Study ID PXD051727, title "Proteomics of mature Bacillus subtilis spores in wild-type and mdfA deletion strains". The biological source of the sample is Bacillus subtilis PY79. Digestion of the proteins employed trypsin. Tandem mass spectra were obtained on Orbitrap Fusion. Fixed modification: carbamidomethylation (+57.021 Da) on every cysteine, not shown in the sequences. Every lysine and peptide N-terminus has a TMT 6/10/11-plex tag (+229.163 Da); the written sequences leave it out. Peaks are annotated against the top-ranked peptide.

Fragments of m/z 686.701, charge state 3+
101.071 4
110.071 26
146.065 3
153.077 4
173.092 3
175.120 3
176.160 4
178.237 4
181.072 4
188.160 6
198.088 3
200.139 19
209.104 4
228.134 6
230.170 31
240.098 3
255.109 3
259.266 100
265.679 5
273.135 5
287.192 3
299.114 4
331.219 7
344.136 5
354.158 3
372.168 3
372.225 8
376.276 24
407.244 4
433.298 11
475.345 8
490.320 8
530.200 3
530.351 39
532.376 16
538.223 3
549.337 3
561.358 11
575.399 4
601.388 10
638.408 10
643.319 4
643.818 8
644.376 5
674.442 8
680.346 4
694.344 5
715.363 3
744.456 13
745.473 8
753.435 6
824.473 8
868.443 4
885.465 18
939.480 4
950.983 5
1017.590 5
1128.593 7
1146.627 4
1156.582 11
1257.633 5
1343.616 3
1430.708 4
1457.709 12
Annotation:
whole tag	230.170
y3²⁺	265.679
b1	331.219
y1	376.276
y2	433.298
y3	530.351
y4	601.388
b10²⁺	643.319
b6-NH3	868.443
b6	885.465
b7-NH3	939.480
a9	1128.593
b9	1156.582
b12	1457.709
Candidates:
* TPGREDAAEETAAPGK, probability 99%
Modifications: only the fixed ones
Chemical formula: C81[13C]8H146N22[15N]2O31
Monoisotopic mass: 2057.0795 Da
Backbone bonds with an ion: 8 of 15
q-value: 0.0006
Protein match: PTS system glucose-specific EIICBA component (ptsG, P20166)
Protein positions: 419-434